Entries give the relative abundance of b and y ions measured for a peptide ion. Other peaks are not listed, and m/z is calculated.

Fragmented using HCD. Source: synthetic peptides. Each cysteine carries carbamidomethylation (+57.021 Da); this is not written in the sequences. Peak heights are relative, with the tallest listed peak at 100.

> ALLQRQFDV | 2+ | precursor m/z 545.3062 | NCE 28
```text
    picco 118.086 int. 12 (y1)
    picco 185.128 int. 71 (b2)
    picco 233.113 int. 33 (y2)
    picco 298.213 int. 12 (b3)
    picco 355.719 int. 3 (b6^2)
    picco 380.182 int. 4 (y3)
    picco 396.704 int. 1 (y6^2)
    picco 426.271 int. 2 (b4)
    picco 429.253 int. 2 (b7^2)
    picco 453.246 int. 25 (y7^2)
    picco 486.767 int. 14 (b8^2)
    picco 508.240 int. 2 (y4)
    picco 509.788 int. 4 (y8^2)
    picco 582.372 int. 11 (b5)
    picco 664.341 int. 32 (y5)
    picco 710.431 int. 20 (b6)
    picco 792.400 int. 70 (y6)
    picco 857.499 int. 27 (b7)
    picco 905.484 int. 100 (y7)
    picco 972.526 int. 22 (b8)
    picco 1018.568 int. 3 (y8)
```

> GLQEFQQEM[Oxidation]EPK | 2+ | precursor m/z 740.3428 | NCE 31
```text
    picco 147.113 int. 10 (y1)
    picco 171.113 int. 47 (b2)
    picco 244.166 int. 94 (y2)
    picco 299.171 int. 64 (b3)
    picco 373.208 int. 14 (y3)
    picco 428.214 int. 40 (b4)
    picco 453.205 int. 2 (y7^2)
    picco 520.244 int. 44 (y4)
    picco 526.740 int. 6 (y8^2)
    picco 575.282 int. 14 (b5)
    picco 649.286 int. 60 (y5)
    picco 655.290 int. 9 (y10^2)
    picco 703.341 int. 5 (b6)
    picco 777.345 int. 72 (y6)
    picco 831.400 int. 2 (b7)
    picco 905.403 int. 73 (y7)
    picco 960.442 int. 4 (b8)
    picco 1052.472 int. 100 (y8)
    picco 1181.514 int. 77 (y9)
    picco 1309.573 int. 11 (y10)
```

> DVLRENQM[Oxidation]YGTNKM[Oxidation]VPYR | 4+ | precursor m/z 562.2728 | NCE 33
```text
    picco 175.119 int. 29 (y1)
    picco 215.103 int. 36 (b2)
    picco 218.121 int. 4 (y3^2)
    picco 338.182 int. 7 (y2)
    picco 341.173 int. 2 (y5^2)
    picco 364.190 int. 5 (b6^2)
    picco 405.221 int. 8 (y6^2)
    picco 428.220 int. 14 (b7^2)
    picco 435.235 int. 100 (y3)
    picco 462.242 int. 7 (y7^2)
    picco 484.288 int. 6 (b4)
    picco 501.737 int. 8 (b8^2)
    picco 512.766 int. 9 (y8^2)
    picco 534.303 int. 36 (y4)
    picco 541.277 int. 36 (y9^2)
    picco 613.330 int. 13 (b5)
    picco 622.808 int. 45 (y10^2)
    picco 640.301 int. 10 (y15^3)
    picco 677.996 int. 50 (y16^3)
    picco 681.339 int. 27 (y5)
    picco 696.326 int. 10 (y11^2)
    picco 727.373 int. 23 (b6)
    picco 809.434 int. 8 (y6)
    picco 855.432 int. 17 (b7)
    picco 923.477 int. 5 (y7)
    picco 1002.467 int. 4 (b8)
    picco 1081.546 int. 4 (y9)
```

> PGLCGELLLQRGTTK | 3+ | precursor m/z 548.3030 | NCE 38
```text
    picco 147.113 int. 32 (y1)
    picco 155.081 int. 100 (b2)
    picco 248.160 int. 17 (y2)
    picco 268.166 int. 28 (b3)
    picco 345.698 int. 3 (y6^2)
    picco 349.208 int. 3 (y3)
    picco 402.240 int. 11 (y7^2)
    picco 406.230 int. 9 (y4)
    picco 428.196 int. 17 (b4)
    picco 458.782 int. 10 (y8^2)
    picco 485.218 int. 6 (b5)
    picco 515.324 int. 9 (y9^2)
    picco 562.331 int. 14 (y5)
    picco 579.846 int. 3 (y10^2)
    picco 608.356 int. 16 (y11^2)
    picco 614.260 int. 45 (b6)
    picco 619.340 int. 3 (b11^2)
    picco 647.850 int. 2 (b12^2)
    picco 688.372 int. 36 (y12^2)
    picco 690.389 int. 45 (y6)
    picco 698.374 int. 3 (b13^2)
    picco 727.344 int. 27 (b7)
    picco 744.914 int. 8 (y13^2)
    picco 773.424 int. 26 (y14^2)
    picco 803.473 int. 71 (y7)
    picco 840.428 int. 6 (b8)
    picco 916.557 int. 42 (y8)
    picco 953.512 int. 1 (b9)
    picco 1029.641 int. 19 (y9)
    picco 1158.684 int. 6 (y10)
    picco 1215.706 int. 18 (y11)
    picco 1375.736 int. 5 (y12)
```

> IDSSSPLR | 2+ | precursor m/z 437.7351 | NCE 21
```text
    picco 175.119 int. 3 (y1)
    picco 229.118 int. 42 (b2)
    picco 316.150 int. 5 (b3)
    picco 323.680 int. 2 (y6^2)
    picco 381.193 int. 1 (y7^2)
    picco 385.256 int. 28 (y3)
    picco 403.182 int. 2 (b4)
    picco 472.288 int. 25 (y4)
    picco 490.214 int. 1 (b5)
    picco 559.320 int. 18 (y5)
    picco 646.352 int. 100 (y6)
    picco 761.379 int. 49 (y7)
```

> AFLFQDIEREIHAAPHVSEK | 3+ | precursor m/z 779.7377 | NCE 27
```text
    picco 147.113 int. 13 (y1)
    picco 219.113 int. 66 (b2)
    picco 332.197 int. 38 (b3)
    picco 363.187 int. 26 (y3)
    picco 479.265 int. 7 (b4)
    picco 488.254 int. 41 (y9^2)
    picco 544.796 int. 21 (y10^2)
    picco 560.793 int. 7 (b9^2)
    picco 625.314 int. 17 (b10^2)
    picco 687.368 int. 13 (y12^2)
    picco 696.367 int. 45 (y6)
    picco 750.386 int. 32 (b12^2)
    picco 751.889 int. 33 (y13^2)
    picco 767.405 int. 25 (y7)
    picco 785.904 int. 22 (b13^2)
    picco 808.431 int. 28 (y14^2)
    picco 821.423 int. 18 (b14^2)
    picco 838.442 int. 40 (y8)
    picco 865.945 int. 36 (y15^2)
    picco 929.974 int. 42 (y16^2)
    picco 938.479 int. 17 (b16^2)
    picco 975.501 int. 32 (y9)
    picco 988.013 int. 10 (b17^2)
    picco 1003.508 int. 100 (y17^2)
    picco 1031.529 int. 9 (b18^2)
    picco 1060.050 int. 36 (y18^2)
    picco 1249.621 int. 11 (b10)
    picco 1362.705 int. 20 (b11)
```

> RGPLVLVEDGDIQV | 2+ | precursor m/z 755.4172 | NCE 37
```text
    picco 118.086 int. 3 (y1)
    picco 214.130 int. 1 (b2)
    picco 246.145 int. 11 (y2)
    picco 359.229 int. 1 (y3)
    picco 368.247 int. 2 (b7^2)
    picco 424.267 int. 5 (b4)
    picco 432.769 int. 1 (b8^2)
    picco 490.282 int. 1 (b9^2)
    picco 523.335 int. 18 (b5)
    picco 636.419 int. 22 (b6)
    picco 735.488 int. 18 (b7)
    picco 864.530 int. 9 (b8)
    picco 979.557 int. 15 (b9)
    picco 1036.579 int. 3 (b10)
    picco 1151.605 int. 100 (b11)
    picco 1264.690 int. 6 (b12)
    picco 1392.748 int. 1 (b13)
```

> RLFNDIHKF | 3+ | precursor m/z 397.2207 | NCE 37
```text
    picco 166.086 int. 100 (y1)
    picco 216.124 int. 15 (y3^2)
    picco 266.156 int. 48 (b4^2)
    picco 270.192 int. 86 (b2)
    picco 294.181 int. 48 (y2)
    picco 417.261 int. 65 (b3)
    picco 431.240 int. 30 (y3)
    picco 531.304 int. 44 (b4)
    picco 646.331 int. 92 (b5)
```

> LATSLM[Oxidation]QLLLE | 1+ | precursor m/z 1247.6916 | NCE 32
```text
    picco 373.208 int. 13 (b4)
    picco 486.292 int. 29 (b5)
    picco 633.328 int. 43 (b6)
    picco 761.386 int. 84 (b7)
    picco 874.470 int. 100 (b8)
    picco 987.554 int. 38 (b9)
```

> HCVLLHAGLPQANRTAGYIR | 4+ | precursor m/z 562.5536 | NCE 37
```text
    picco 175.119 int. 29 (y1)
    picco 298.097 int. 15 (b2)
    picco 380.700 int. 35 (b6^2)
    picco 397.165 int. 13 (b3)
    picco 416.218 int. 16 (b7^2)
    picco 416.227 int. 16 (y11^3)
    picco 444.729 int. 34 (b8^2)
    picco 508.288 int. 5 (y4)
    picco 510.249 int. 52 (b4)
    picco 542.294 int. 9 (y15^3)
    picco 575.310 int. 7 (y10^2)
    picco 623.333 int. 50 (b5)
    picco 623.836 int. 65 (y11^2)
    picco 680.373 int. 12 (y6)
    picco 680.378 int. 12 (y12^2)
    picco 708.889 int. 58 (y13^2)
    picco 744.408 int. 100 (y14^2)
    picco 812.937 int. 23 (y15^2)
    picco 869.479 int. 10 (y16^2)
```

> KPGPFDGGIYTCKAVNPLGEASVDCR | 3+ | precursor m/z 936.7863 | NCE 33
```text
    picco 175.119 int. 15 (y1)
    picco 226.155 int. 18 (b2)
    picco 335.150 int. 94 (y2)
    picco 450.177 int. 7 (y3)
    picco 552.261 int. 7 (y10^2)
    picco 636.277 int. 12 (y5)
    picco 642.325 int. 8 (b6)
    picco 707.314 int. 22 (y6)
    picco 746.866 int. 28 (b14^2)
    picco 756.367 int. 9 (b8)
    picco 796.401 int. 9 (b15^2)
    picco 853.422 int. 14 (b16^2)
    picco 869.452 int. 17 (b9)
    picco 893.378 int. 56 (y8)
    picco 1006.462 int. 17 (y9)
    picco 1032.515 int. 14 (b10)
    picco 1103.515 int. 100 (y10)
    picco 1133.563 int. 19 (b11)
    picco 1217.558 int. 53 (y11)
    picco 1293.593 int. 15 (b12)
    picco 1316.626 int. 22 (y12)
    picco 1317.620 int. 13 (b25^2)
```

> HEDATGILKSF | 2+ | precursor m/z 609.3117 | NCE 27
```text
    picco 166.086 int. 9 (y1)
    picco 253.118 int. 19 (y2)
    picco 267.109 int. 29 (b2)
    picco 306.125 int. 1 (b6^2)
    picco 362.667 int. 4 (b7^2)
    picco 381.213 int. 34 (y3)
    picco 382.136 int. 9 (b3)
    picco 419.209 int. 2 (b8^2)
    picco 453.173 int. 8 (b4)
    picco 483.256 int. 3 (b9^2)
    picco 494.297 int. 13 (y4)
    picco 526.772 int. 52 (b10^2)
    picco 554.221 int. 7 (b5)
    picco 607.381 int. 1 (y5)
    picco 611.242 int. 24 (b6)
    picco 664.403 int. 4 (y6)
    picco 724.326 int. 79 (b7)
    picco 765.451 int. 4 (y7)
    picco 836.488 int. 5 (y8)
    picco 837.410 int. 100 (b8)
    picco 951.515 int. 17 (y9)
    picco 965.505 int. 12 (b9)
    picco 1052.537 int. 1 (b10)
    picco 1080.557 int. 11 (y10)
```

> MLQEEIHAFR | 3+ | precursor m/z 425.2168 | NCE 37
```text
    picco 175.119 int. 49 (y1)
    picco 245.132 int. 7 (b2)
    picco 265.645 int. 62 (y4^2)
    picco 322.187 int. 42 (y2)
    picco 393.224 int. 93 (y3)
    picco 451.230 int. 5 (y7^2)
    picco 530.283 int. 100 (y4)
    picco 643.367 int. 39 (y5)
    picco 772.410 int. 41 (y6)
    picco 901.453 int. 41 (y7)
    picco 1029.511 int. 2 (y8)
```

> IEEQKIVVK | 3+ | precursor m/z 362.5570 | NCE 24
```text
    picco 147.113 int. 28 (y1)
    picco 229.670 int. 2 (y4^2)
    picco 243.134 int. 13 (b2)
    picco 246.181 int. 13 (y2)
    picco 345.250 int. 16 (y3)
    picco 357.747 int. 4 (y6^2)
    picco 372.177 int. 2 (b3)
    picco 422.269 int. 14 (y7^2)
    picco 458.334 int. 11 (y4)
    picco 486.790 int. 100 (y8^2)
    picco 500.235 int. 3 (b4)
    picco 586.429 int. 7 (y5)
    picco 628.330 int. 5 (b5)
    picco 714.487 int. 8 (y6)
    picco 741.414 int. 3 (b6)
    picco 840.483 int. 3 (b7)
```